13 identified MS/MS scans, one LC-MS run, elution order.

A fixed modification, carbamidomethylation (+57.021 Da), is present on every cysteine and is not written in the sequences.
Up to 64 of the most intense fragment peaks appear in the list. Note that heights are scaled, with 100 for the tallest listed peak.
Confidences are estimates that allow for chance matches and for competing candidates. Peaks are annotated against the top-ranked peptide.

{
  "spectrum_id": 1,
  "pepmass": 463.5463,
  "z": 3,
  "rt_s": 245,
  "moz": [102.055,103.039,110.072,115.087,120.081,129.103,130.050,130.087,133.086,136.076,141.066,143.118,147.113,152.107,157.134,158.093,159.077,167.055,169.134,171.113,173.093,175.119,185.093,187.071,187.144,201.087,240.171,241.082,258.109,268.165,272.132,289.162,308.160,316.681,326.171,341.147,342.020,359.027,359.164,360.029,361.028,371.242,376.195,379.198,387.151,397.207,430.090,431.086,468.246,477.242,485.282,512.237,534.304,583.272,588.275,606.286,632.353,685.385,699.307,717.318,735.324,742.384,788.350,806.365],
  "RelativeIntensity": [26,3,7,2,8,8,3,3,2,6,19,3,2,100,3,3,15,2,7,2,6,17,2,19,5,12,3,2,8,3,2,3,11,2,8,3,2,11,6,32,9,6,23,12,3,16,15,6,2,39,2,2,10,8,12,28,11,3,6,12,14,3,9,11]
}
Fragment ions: 175.119 -> y1; 289.162 -> y2; 376.195 -> y3; 477.242 -> y4; 606.286 -> y5; 735.324 -> y6; 806.365 -> y7; 187.071 -> b2; 258.109 -> b3; 387.151 -> b4; 583.272 -> b5; 158.093 -> y1-NH3; 272.132 -> y2-NH3; 359.164 -> y3-NH3; 588.275 -> y5-H2O; 717.318 -> y6-H2O; 788.350 -> y7-H2O; 159.077 -> a2; 379.198 -> int(AEK(+68.03)-H2O); 397.207 -> int(AEK(+68.03)); 468.246 -> int(AEK(+68.03)A); 512.237 -> int(DAEK(+68.03)); 102.055 -> Imm-E
Sequence: ADAEK(+68.03)AEETSNR
Probability: 0.99

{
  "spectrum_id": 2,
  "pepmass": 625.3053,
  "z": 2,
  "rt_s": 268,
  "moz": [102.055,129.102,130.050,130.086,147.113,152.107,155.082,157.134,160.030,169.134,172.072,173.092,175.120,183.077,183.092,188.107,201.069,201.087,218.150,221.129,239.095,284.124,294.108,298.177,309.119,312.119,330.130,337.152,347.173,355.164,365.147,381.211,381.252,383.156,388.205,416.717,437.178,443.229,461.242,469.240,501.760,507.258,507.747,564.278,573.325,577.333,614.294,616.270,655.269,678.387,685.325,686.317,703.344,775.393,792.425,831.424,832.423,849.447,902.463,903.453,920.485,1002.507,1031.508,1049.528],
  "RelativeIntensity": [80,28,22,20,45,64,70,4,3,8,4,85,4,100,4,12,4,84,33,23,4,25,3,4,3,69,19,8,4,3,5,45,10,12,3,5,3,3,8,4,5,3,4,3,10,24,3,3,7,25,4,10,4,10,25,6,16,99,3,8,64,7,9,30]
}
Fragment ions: 147.113 -> y1; 218.150 -> y2; 381.211 -> y3; 577.333 -> y4; 678.387 -> y5; 792.425 -> y6; 849.447 -> y7; 920.485 -> y8; 1049.528 -> y9; 201.087 -> b2; 330.130 -> b3; 129.102 -> y1-H2O; 130.086 -> y1-NH3; 775.393 -> y6-NH3; 388.205 -> y6-NH3²⁺; 832.423 -> y7-NH3; 416.717 -> y7-NH3²⁺; 903.453 -> y8-NH3; 1031.508 -> y9-H2O; 183.077 -> b2-H2O; 312.119 -> b3-H2O; 383.156 -> b4-H2O; 655.269 -> b7-H2O; 102.055 -> a1; 173.092 -> a2; 172.072 -> int(GN); 298.177 -> int(TK(+68.03)); 443.229 -> int(TK(+68.03)Y-H2O); 461.242 -> int(TK(+68.03)Y); 469.240 -> int(GNTK(+68.03))
Sequence: EAEAGNTK(+68.03)YAK
Probability: 0.99

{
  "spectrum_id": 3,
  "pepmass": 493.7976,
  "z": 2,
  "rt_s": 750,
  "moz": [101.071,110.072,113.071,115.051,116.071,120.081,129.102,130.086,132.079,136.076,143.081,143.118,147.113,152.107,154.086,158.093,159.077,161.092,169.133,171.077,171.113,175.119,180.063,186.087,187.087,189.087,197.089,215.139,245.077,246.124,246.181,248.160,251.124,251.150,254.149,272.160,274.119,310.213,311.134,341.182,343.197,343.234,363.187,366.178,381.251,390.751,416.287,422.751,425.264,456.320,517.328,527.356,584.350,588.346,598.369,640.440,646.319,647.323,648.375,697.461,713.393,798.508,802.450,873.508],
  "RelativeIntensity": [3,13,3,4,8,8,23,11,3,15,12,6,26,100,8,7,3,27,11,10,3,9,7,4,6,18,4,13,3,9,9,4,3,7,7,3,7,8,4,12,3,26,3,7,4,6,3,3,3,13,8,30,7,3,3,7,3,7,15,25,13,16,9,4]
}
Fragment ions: 147.113 -> y1; 343.234 -> y2; 456.320 -> y3; 527.356 -> y4; 640.440 -> y5; 697.461 -> y6; 798.508 -> y7; 189.087 -> b2; 129.102 -> y1-H2O; 130.086 -> y1-NH3; 390.751 -> y7-H2O²⁺; 171.077 -> b2-H2O; 161.092 -> a2; 254.149 -> int(TGL-H2O); 272.160 -> int(TGL); 343.197 -> int(TGLA); 381.251 -> int(ALK(+68.03))
Sequence: TSTGLALK(+68.03)K
Probability: 0.99

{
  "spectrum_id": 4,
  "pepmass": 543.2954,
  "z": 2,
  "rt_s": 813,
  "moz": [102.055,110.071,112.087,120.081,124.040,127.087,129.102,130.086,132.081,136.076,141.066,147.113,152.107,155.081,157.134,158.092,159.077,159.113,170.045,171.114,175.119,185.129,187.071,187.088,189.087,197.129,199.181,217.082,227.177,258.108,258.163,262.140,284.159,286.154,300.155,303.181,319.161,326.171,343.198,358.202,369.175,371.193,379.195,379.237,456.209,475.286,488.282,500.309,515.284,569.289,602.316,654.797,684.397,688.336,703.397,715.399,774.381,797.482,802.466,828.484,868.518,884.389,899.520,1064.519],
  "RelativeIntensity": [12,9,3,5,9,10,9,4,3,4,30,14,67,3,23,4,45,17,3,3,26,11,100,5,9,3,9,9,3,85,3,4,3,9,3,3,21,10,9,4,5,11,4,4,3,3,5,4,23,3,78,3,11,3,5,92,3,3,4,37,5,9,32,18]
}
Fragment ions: 147.113 -> y1; 262.140 -> y2; 319.161 -> y3; 515.284 -> y4; 602.316 -> y5; 715.399 -> y6; 358.202 -> y6²⁺; 828.484 -> y7; 899.520 -> y8; 187.071 -> b2; 258.108 -> b3; 371.193 -> b4; 129.102 -> y1-H2O; 130.086 -> y1-NH3; 159.077 -> a2; 343.198 -> a4; 157.134 -> int(AL-CO); 185.129 -> int(AL); 199.181 -> int(LL-CO); 227.177 -> int(LL); 284.159 -> int(SK(+68.03)); 369.175 -> int(K(+68.03)GD); 456.209 -> int(SK(+68.03)GD); 102.055 -> Imm-E
Sequence: GEALLSK(+68.03)GDK
Probability: 0.99

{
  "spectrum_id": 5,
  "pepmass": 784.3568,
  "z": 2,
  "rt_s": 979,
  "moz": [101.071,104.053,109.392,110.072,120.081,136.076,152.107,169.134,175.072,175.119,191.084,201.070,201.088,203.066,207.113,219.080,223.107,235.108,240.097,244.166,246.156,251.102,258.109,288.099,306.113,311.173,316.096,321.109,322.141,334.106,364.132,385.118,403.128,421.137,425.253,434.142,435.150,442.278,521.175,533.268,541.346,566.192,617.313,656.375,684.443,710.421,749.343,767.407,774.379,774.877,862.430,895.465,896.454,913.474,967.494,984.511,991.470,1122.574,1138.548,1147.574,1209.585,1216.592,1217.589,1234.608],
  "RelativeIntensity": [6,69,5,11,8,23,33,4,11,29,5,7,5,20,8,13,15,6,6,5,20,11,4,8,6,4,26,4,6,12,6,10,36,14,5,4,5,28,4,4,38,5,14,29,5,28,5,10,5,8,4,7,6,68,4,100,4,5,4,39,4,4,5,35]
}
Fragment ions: 175.119 -> y1; 246.156 -> y2; 442.278 -> y3; 541.346 -> y4; 656.375 -> y5; 913.474 -> y7; 984.511 -> y8; 1147.574 -> y9; 1234.608 -> y10; 203.066 -> b2; 334.106 -> b3; 421.137 -> b4; 425.253 -> y3-NH3; 767.407 -> y6-NH3; 895.465 -> y7-H2O; 896.454 -> y7-NH3; 967.494 -> y8-NH3; 1216.592 -> y10-H2O; 1217.589 -> y10-NH3; 316.096 -> b3-H2O; 403.128 -> b4-H2O; 566.192 -> b5-H2O; 175.072 -> a2; 306.113 -> a3; 191.084 -> int(SM-CO); 201.070 -> int(SM-H2O); 201.088 -> int(AE); 207.113 -> int(YA-CO); 219.080 -> int(SM); 223.107 -> int(SY-CO); 235.108 -> int(YA); 240.097 -> int(EQ-H2O); 251.102 -> int(SY); 258.109 -> int(EQ); 322.141 -> int(SYA); 101.071 -> Imm-Q; 104.053 -> Imm-M; 136.076 -> Imm-Y
Sequence: DSMSYAEQDVK(+68.03)AR
Probability: 0.99

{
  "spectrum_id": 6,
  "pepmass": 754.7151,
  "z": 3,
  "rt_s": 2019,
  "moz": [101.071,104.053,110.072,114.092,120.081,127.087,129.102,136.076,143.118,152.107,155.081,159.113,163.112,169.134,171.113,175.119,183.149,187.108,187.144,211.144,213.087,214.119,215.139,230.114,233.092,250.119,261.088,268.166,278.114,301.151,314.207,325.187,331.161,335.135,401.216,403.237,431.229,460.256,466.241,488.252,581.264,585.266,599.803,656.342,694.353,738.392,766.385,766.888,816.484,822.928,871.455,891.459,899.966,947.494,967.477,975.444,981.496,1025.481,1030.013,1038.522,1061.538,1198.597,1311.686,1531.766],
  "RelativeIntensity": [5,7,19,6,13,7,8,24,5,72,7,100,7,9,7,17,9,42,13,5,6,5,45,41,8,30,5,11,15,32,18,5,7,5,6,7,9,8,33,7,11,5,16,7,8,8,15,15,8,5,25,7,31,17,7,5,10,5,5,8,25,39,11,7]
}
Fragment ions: 175.119 -> y1; 466.241 -> y3; 581.264 -> y4; 694.353 -> y5; 947.494 -> y7; 1061.538 -> y8; 1198.597 -> y9; 599.803 -> y9²⁺; 1311.686 -> y10; 656.342 -> y10²⁺; 1531.766 -> y12; 766.385 -> y12²⁺; 822.928 -> y13²⁺; 871.455 -> y14²⁺; 899.966 -> y15²⁺; 981.496 -> y16²⁺; 1038.522 -> y17²⁺; 187.108 -> b2; 301.151 -> b3; 891.459 -> y15-NH3²⁺; 1030.013 -> y17-NH3²⁺; 159.113 -> a2; 127.087 -> int(GP-CO); 143.118 -> int(LG-CO); 155.081 -> int(GP); 171.113 -> int(LG); 183.149 -> int(PL-CO); 211.144 -> int(PL); 214.119 -> int(VN); 250.119 -> int(NY-CO); 268.166 -> int(GPL); 278.114 -> int(NY); 325.187 -> int(GPLG); 335.135 -> int(NYG); 431.229 -> int(YGPL); 101.071 -> Imm-Q; 110.072 -> Imm-H; 136.076 -> Imm-Y; 766.888 -> y12²⁺+i
Sequence: SVNYGPLGYIHNGK(+68.03)IDYQR
Probability: 0.99

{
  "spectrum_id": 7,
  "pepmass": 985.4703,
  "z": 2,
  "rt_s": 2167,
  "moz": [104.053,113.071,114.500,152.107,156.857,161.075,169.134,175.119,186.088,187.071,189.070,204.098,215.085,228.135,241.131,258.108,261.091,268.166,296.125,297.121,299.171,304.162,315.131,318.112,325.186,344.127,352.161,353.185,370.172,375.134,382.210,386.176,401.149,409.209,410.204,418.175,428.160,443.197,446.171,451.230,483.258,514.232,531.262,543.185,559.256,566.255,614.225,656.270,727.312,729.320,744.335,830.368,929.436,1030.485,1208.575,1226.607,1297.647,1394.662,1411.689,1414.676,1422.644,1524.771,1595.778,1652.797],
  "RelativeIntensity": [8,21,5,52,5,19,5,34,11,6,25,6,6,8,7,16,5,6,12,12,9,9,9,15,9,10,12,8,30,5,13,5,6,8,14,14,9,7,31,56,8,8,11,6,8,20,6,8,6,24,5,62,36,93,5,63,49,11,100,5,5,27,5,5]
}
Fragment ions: 175.119 -> y1; 304.162 -> y2; 451.230 -> y3; 566.255 -> y4; 729.320 -> y5; 830.368 -> y6; 929.436 -> y7; 1030.485 -> y8; 1226.607 -> y9; 1297.647 -> y10; 1411.689 -> y11; 1524.771 -> y12; 189.070 -> b2; 318.112 -> b3; 375.134 -> b4; 446.171 -> b5; 559.256 -> b6; 744.335 -> b8; 1394.662 -> y11-NH3; 428.160 -> b5-H2O; 656.270 -> b7-NH3; 727.312 -> b8-NH3; 161.075 -> a2; 418.175 -> a5; 531.262 -> a6; 186.088 -> int(NA); 187.071 -> int(EG); 228.135 -> int(IN); 258.108 -> int(EGA); 261.091 -> int(ME); 268.166 -> int(AK(+68.03)); 299.171 -> int(AIN); 382.210 -> int(NAK(+68.03)); 483.258 -> int(NAK(+68.03)T); 104.053 -> Imm-M
Sequence: GMEGAINAK(+68.03)TVTYDFER
Probability: 0.99

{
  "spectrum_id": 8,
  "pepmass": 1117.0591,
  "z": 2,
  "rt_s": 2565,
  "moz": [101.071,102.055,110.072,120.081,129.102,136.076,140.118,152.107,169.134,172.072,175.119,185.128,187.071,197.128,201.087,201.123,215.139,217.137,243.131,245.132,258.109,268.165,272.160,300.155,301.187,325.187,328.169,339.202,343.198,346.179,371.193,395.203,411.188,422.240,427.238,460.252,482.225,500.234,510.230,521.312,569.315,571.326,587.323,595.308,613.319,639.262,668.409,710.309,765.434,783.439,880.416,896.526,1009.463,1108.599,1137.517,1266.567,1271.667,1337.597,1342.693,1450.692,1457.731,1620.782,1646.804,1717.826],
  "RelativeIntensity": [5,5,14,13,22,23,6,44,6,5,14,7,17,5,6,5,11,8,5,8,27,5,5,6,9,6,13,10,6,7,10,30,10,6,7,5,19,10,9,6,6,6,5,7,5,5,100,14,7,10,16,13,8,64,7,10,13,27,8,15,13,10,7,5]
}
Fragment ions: 175.119 -> y1; 395.203 -> y3; 510.230 -> y4; 710.309 -> y6; 880.416 -> y8; 1009.463 -> y9; 1137.517 -> y10; 1266.567 -> y11; 1337.597 -> y12; 1450.692 -> y13; 1646.804 -> y14; 1717.826 -> y15; 245.132 -> b2; 346.179 -> b3; 587.323 -> b6; 783.439 -> b7; 896.526 -> b8; 328.169 -> b3-H2O; 427.238 -> b4-H2O; 569.315 -> b6-H2O; 765.434 -> b7-H2O; 217.137 -> a2; 272.160 -> int(TVA); 300.155 -> int(EGI); 339.202 -> int(AAK(+68.03)); 343.198 -> int(TVAA); 371.193 -> int(EGIA); 101.071 -> Imm-Q; 102.055 -> Imm-E; 136.076 -> Imm-Y
Sequence: MITVAAK(+68.03)IAEQEGIAEDGYR
Probability: 0.99

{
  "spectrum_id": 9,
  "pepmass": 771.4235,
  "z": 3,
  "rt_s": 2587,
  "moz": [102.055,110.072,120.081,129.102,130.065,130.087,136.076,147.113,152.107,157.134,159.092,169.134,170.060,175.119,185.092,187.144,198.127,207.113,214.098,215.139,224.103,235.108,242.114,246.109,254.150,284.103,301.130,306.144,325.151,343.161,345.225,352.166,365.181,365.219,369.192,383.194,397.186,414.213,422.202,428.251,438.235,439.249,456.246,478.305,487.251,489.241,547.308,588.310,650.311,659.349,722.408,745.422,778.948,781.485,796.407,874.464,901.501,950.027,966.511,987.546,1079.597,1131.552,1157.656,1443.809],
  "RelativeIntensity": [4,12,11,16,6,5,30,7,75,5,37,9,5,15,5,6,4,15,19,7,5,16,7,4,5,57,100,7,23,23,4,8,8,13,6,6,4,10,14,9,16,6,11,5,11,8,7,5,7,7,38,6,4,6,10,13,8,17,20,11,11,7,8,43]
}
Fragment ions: 175.119 -> y1; 489.241 -> y4; 588.310 -> y5; 659.349 -> y6; 796.407 -> y7; 1079.597 -> y10; 1443.809 -> y13; 722.408 -> y13²⁺; 778.948 -> y14²⁺; 901.501 -> y17²⁺; 950.027 -> y18²⁺; 301.130 -> b2; 414.213 -> b3; 966.511 -> b9; 284.103 -> b2-NH3; 397.186 -> b3-NH3; 185.092 -> int(PS); 187.144 -> int(TI-CO); 215.139 -> int(TI); 224.103 -> int(PSG-H2O); 242.114 -> int(PSG); 246.109 -> int(SGT); 343.161 -> int(PSGT); 365.219 -> int(PAK(+68.03)); 456.246 -> int(PSGTI); 478.305 -> int(IPAK(+68.03)); 110.072 -> Imm-H; 159.092 -> Imm-W
Sequence: WNIPSGTIPAK(+68.03)IGLHAVAQDR
Probability: 0.99

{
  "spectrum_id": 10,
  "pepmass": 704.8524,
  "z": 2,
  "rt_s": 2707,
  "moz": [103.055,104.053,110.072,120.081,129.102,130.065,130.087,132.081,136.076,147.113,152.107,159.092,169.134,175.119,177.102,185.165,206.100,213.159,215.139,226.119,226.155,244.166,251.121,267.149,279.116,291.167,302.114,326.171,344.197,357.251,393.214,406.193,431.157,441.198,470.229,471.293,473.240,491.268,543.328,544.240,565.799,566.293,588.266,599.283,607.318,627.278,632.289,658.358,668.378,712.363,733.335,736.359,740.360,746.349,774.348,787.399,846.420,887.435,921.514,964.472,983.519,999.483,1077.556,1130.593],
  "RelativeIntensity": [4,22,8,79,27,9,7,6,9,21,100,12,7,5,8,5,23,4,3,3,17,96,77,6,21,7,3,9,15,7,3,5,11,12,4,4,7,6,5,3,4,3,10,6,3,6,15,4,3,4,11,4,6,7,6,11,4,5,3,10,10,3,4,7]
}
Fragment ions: 147.113 -> y1; 244.166 -> y2; 357.251 -> y3; 543.328 -> y4; 658.358 -> y5; 787.399 -> y6; 983.519 -> y7; 1130.593 -> y8; 565.799 -> y8²⁺; 279.116 -> b2; 129.102 -> y1-H2O; 130.087 -> y1-NH3; 226.155 -> y2-H2O; 733.335 -> b5-H2O; 251.121 -> a2; 302.114 -> int(DW); 326.171 -> int(K(+68.03)E); 344.197 -> int(FK(+68.03)); 431.157 -> int(EDW); 441.198 -> int(K(+68.03)ED); 473.240 -> int(FK(+68.03)E); 491.268 -> int(FFK(+68.03)); 544.240 -> int(EDWI); 588.266 -> int(FK(+68.03)ED); 627.278 -> int(K(+68.03)EDW); 104.053 -> Imm-M; 120.081 -> Imm-F; 159.092 -> Imm-W
Sequence: MFFK(+68.03)EDWIPK
Probability: 0.99

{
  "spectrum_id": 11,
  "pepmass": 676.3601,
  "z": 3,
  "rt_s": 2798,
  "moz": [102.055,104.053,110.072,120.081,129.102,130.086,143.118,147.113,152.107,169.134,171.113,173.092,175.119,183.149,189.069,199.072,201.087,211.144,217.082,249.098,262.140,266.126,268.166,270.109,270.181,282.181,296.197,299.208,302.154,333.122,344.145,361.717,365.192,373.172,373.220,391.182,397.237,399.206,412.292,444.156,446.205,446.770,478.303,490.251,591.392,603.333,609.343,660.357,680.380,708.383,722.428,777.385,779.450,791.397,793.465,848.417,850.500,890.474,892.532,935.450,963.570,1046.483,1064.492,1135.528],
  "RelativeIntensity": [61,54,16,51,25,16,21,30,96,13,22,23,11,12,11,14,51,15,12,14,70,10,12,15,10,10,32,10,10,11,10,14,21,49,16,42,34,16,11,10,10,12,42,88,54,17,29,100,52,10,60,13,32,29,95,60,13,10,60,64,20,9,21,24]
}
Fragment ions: 147.113 -> y1; 262.140 -> y2; 391.182 -> y3; 490.251 -> y4; 603.333 -> y5; 660.357 -> y6; 791.397 -> y7; 848.417 -> y8; 935.450 -> y9; 1064.492 -> y10; 1135.528 -> y11; 211.144 -> b2; 591.392 -> b5; 296.197 -> b5²⁺; 722.428 -> b6; 361.717 -> b6²⁺; 793.465 -> b7; 397.237 -> b7²⁺; 892.532 -> b8; 446.770 -> b8²⁺; 963.570 -> b9; 129.102 -> y1-H2O; 130.086 -> y1-NH3; 373.172 -> y3-H2O; 1046.483 -> y10-H2O; 183.149 -> a2; 143.118 -> int(AV-CO); 171.113 -> int(AV); 173.092 -> int(AE-CO); 189.069 -> int(GM); 199.072 -> int(ES-H2O); 201.087 -> int(AE); 217.082 -> int(ES); 268.166 -> int(AK(+68.03)); 270.181 -> int(GIV); 282.181 -> int(PLA); 302.154 -> int(MAV); 333.122 -> int(SGMG); 344.145 -> int(VED); 399.206 -> int(AK(+68.03)M); 478.303 -> int(PLAK(+68.03)); 609.343 -> int(PLAK(+68.03)M); 680.380 -> int(PLAK(+68.03)MA); 102.055 -> Imm-E; 104.053 -> Imm-M
Sequence: IPLAK(+68.03)MAVAESGMGIVEDK
Probability: 0.98

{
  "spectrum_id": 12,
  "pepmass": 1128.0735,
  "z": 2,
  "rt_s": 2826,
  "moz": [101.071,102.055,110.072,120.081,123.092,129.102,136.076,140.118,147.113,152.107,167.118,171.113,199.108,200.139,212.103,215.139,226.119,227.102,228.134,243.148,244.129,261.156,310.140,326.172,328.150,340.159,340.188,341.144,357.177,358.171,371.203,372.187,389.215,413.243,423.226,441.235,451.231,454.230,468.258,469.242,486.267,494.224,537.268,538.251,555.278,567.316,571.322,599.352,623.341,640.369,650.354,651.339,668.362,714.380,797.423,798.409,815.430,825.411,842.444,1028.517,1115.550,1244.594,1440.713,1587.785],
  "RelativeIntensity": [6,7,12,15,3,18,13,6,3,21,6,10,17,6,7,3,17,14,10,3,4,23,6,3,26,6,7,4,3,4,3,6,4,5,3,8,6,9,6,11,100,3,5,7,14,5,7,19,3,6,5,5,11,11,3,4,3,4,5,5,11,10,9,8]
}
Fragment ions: 147.113 -> y1; 261.156 -> y2; 389.215 -> y3; 486.267 -> y4; 599.352 -> y5; 714.380 -> y6; 842.444 -> y7; 1028.517 -> y8; 1115.550 -> y9; 1244.594 -> y10; 1440.713 -> y11; 1587.785 -> y12; 199.108 -> b2; 328.150 -> b3; 441.235 -> b4; 555.278 -> b5; 668.362 -> b6; 815.430 -> b7; 129.102 -> y1-H2O; 244.129 -> y2-NH3; 371.203 -> y3-H2O; 372.187 -> y3-NH3; 468.258 -> y4-H2O; 469.242 -> y4-NH3; 825.411 -> y7-NH3; 310.140 -> b3-H2O; 423.226 -> b4-H2O; 537.268 -> b5-H2O; 538.251 -> b5-NH3; 650.354 -> b6-H2O; 651.339 -> b6-NH3; 797.423 -> b7-H2O; 798.409 -> b7-NH3; 171.113 -> a2; 413.243 -> a4; 640.369 -> a6; 200.139 -> int(LN-CO); 226.119 -> int(PQ); 227.102 -> int(PE); 228.134 -> int(LN); 326.172 -> int(K(+68.03)E); 340.188 -> int(PEL); 357.177 -> int(ELN); 454.230 -> int(PELN); 567.316 -> int(PELNL); 571.322 -> int(NLFK(+68.03)); 101.071 -> Imm-Q; 102.055 -> Imm-E; 120.081 -> Imm-F
Sequence: TPELNLFK(+68.03)ESWQDLPQNK
Probability: 0.99

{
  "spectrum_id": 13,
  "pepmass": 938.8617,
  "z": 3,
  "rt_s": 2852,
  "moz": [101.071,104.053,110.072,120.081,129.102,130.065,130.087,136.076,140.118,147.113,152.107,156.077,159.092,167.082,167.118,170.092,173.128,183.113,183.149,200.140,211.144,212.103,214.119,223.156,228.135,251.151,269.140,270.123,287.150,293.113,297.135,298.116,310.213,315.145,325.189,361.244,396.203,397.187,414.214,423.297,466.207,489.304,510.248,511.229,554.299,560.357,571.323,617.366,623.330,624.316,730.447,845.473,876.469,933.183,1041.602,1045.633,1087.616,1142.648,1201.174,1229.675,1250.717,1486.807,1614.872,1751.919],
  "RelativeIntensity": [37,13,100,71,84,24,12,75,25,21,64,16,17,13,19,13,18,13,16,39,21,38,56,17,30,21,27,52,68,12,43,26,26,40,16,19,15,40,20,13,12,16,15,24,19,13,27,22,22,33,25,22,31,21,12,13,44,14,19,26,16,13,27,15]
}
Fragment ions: 147.113 -> y1; 361.244 -> y3; 489.304 -> y4; 617.366 -> y5; 730.447 -> y6; 845.473 -> y7; 1041.602 -> y8; 1142.648 -> y9; 1229.675 -> y10; 1486.807 -> y13; 1614.872 -> y15; 1751.919 -> y16; 876.469 -> y16²⁺; 1087.616 -> y20²⁺; 1201.174 -> y22²⁺; 1250.717 -> y23²⁺; 315.145 -> b2; 414.214 -> b3; 129.102 -> y1-H2O; 130.087 -> y1-NH3; 297.135 -> b2-H2O; 298.116 -> b2-NH3; 396.203 -> b3-H2O; 397.187 -> b3-NH3; 510.248 -> b4-H2O; 511.229 -> b4-NH3; 623.330 -> b5-H2O; 624.316 -> b5-NH3; 101.071 -> a1; 287.150 -> a2; 933.183 -> p-NH3³⁺; 183.149 -> int(LP-CO); 200.140 -> int(NL-CO); 211.144 -> int(LP); 214.119 -> int(VN); 223.156 -> int(LH-CO); 228.135 -> int(NL); 251.151 -> int(LH); 310.213 -> int(PLV); 325.189 -> int(NLP); 423.297 -> int(LPLV); 560.357 -> int(PLVLH); 110.072 -> Imm-H; 159.092 -> Imm-W
Sequence: QWVNLPLVLHGASGLSTK(+68.03)DIQQTIK
Probability: 0.90

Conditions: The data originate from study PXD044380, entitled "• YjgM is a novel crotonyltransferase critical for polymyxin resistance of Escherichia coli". The analysed material came from Escherichia coli. Conditions of this sample: material: whole-cell protein; genotype: wild type; extract: crotonyl-lysine peptide enrichment. For digestion, trypsin was used. The measurements used Q Exactive as the mass spectrometer and HCD for fragmentation.